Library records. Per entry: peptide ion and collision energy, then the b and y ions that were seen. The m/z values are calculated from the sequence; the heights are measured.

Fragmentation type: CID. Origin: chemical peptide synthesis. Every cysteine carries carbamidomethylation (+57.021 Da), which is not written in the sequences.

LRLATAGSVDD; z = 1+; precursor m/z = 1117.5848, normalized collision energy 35
984.5472:10000 [b10]
869.5203:300 [b9]
770.4519:100 [b8]
626.3984:100 [b6]

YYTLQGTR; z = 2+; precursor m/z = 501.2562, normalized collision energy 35
838.4418:600 [y7]
827.3934:200 [b7]
726.3457:100 [b6]
675.3784:10000 [y6]
669.3243:900 [b5]
574.3307:1600 [y5]
541.2657:400 [b4]
461.2467:2000 [y4]
428.1816:1400 [b3]
419.7245:200 [y7(2+)]
338.1928:100 [y6(2+)]
333.1881:2100 [y3]
327.1339:3601 [b2]
276.1666:300 [y2]
175.1190:200 [y1]

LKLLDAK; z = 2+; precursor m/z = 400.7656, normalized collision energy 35
687.4399:500 [y6]
654.4185:200 [b6]
583.3813:10000 [b5]
559.3450:8198 [y5]
468.3544:300 [b4]
446.2609:900 [y4]
355.2704:400 [b3]
344.2236:700 [y6(2+)]
333.1768:300 [y3]
242.1863:1899 [b2]
218.1499:7202 [y2]
147.1128:500 [y1]

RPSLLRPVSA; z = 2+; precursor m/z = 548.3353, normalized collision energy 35
939.5622:10000 [y9]
842.5094:2000 [y8]
755.4774:800 [y7]
723.4624:1000 [b6]
642.3933:800 [y6]
567.3613:1801 [b5]
529.3093:600 [y5]
503.8115:6401 [b9(2+)]
470.2847:2800 [y9(2+)]
460.2954:1200 [b8(2+)]
454.2773:800 [b4]
373.2082:1801 [y4]
362.2348:3401 [b6(2+)]
284.1843:400 [b5(2+)]
254.1611:600 [b2]
177.0870:800 [y2]

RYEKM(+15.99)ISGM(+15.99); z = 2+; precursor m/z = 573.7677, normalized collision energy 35
981.4822:6665 [b8]
837.4287:10000 [b6]
724.3447:3333 [b5]
491.2448:6665 [b8(2+)]
449.2143:10000 [b3]
423.1908:3333 [y4]
310.1067:6665 [y3]
223.0747:3333 [y2]

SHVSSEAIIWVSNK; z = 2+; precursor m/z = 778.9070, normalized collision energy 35
1332.7158:6450 [y12]
1296.6583:968 [b12]
1233.6473:8711 [y11]
1209.6262:7095 [b11]
1146.6154:3872 [y10]
1110.5579:4517 [b10]
1059.5834:2581 [y9]
930.5407:2903 [y8]
924.4785:10000 [b9]
859.5036:1936 [y7]
811.3945:6772 [b8]
746.4196:4839 [y6]
735.3910:2581 [y13(2+)]
698.3104:3872 [b7]
666.8615:645 [y12(2+)]
648.8328:323 [b12(2+)]
633.3355:6772 [y5]
627.2733:4194 [b6]
498.2307:645 [b5]
462.7429:968 [b9(2+)]
447.2562:1936 [y4]
411.1987:1936 [b4]
349.6588:1936 [b7(2+)]
348.1878:1936 [y3]
324.1666:7417 [b3]
225.0982:2903 [b2]

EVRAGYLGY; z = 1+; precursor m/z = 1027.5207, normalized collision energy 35
898.4781:10000 [y8]
846.4468:1700 [b8]
799.4097:400 [y7]
789.4254:400 [b7]
676.3413:300 [b6]
643.3086:200 [y6]
513.2780:100 [b5]
456.2565:100 [b4]
385.2194:400 [b3]